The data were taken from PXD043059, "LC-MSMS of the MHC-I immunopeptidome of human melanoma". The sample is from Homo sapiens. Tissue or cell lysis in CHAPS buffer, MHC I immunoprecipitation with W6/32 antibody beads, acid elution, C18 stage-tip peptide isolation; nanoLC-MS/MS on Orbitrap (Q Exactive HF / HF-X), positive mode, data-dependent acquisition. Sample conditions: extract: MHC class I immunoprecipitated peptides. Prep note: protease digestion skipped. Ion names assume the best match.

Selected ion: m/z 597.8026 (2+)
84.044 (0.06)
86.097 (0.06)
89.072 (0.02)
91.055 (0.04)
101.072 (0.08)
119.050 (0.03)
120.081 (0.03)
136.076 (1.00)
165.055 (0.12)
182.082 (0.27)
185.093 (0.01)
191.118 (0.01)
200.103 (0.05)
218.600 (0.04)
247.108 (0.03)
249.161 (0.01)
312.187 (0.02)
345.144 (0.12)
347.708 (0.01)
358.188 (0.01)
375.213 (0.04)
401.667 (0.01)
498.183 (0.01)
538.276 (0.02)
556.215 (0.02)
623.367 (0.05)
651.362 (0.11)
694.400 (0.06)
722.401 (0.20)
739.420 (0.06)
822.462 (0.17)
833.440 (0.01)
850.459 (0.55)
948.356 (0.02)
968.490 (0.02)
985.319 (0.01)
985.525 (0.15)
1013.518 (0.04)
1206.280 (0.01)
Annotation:
  182.082 y(1) +Y
  345.144 y(2) +Y
  375.213 b(3) +AFR
  538.276 b(4) +Y
  651.362 b(5) +L
  722.401 b(6) +A
  850.459 b(7) +Q
  1013.518 b(8) +Y
  358.188 b(3)-NH3
  833.440 b(7)-NH3
  191.118 a(2)
  623.367 a(5)
  694.400 a(6)
  822.462 a(7)
  985.525 a(8)
  200.103 int(AQ)
  84.044 imm(Q-NH3)
  86.097 imm(L/I)
  101.072 imm(Q)
  120.081 imm(F)
  136.076 imm(Y)
Top candidate: AFRYLAQYY, probability 99%
Molecular formula: C59H79N13O14
Monoisotopic mass: 1193.5869 Da
From protein: Cell division cycle protein 23 homolog (CDC23, Q9UJX2)
Residues: 512-520
Organism: Homo sapiens
Measured neutral mass: 1193.591 Da
Residues whose order the peaks leave open: A1-R3